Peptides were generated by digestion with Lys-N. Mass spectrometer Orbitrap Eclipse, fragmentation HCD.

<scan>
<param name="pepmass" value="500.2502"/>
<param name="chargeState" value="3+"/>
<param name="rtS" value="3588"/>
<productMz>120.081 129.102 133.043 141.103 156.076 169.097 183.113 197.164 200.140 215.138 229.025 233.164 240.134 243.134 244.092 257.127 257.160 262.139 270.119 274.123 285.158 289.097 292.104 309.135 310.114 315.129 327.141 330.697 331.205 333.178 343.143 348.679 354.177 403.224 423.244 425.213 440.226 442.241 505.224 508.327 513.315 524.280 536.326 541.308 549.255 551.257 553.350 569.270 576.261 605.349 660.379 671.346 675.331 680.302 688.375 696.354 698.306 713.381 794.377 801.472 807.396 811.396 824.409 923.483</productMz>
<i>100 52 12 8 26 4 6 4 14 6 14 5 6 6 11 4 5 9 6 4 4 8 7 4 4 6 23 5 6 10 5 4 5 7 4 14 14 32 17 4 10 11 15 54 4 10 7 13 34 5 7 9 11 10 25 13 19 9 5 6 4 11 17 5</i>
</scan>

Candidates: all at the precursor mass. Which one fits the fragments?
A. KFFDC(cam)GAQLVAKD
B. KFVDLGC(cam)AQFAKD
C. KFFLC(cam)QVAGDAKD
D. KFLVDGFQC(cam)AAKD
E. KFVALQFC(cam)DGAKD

Option C. b and y ions matched: 4 for A, 3 for B, 11 for C, 3 for D and 3 for E.

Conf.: confident
Interpreted peaks: 120.081 (F immonium); 576.261 (y6); 505.224 (y5); 824.409 (b6); 536.326 (b4); 696.354 (b5); 133.043 (C(cam) immonium); 675.331 (y7); 244.092 (int. AGD); 333.178 (y3); 262.139 (y2); 315.129 (int. AGDA); 923.483 (b7); 807.396 (b6-NH3); 508.327 (a4); 423.244 (b3); 348.679 (b5++)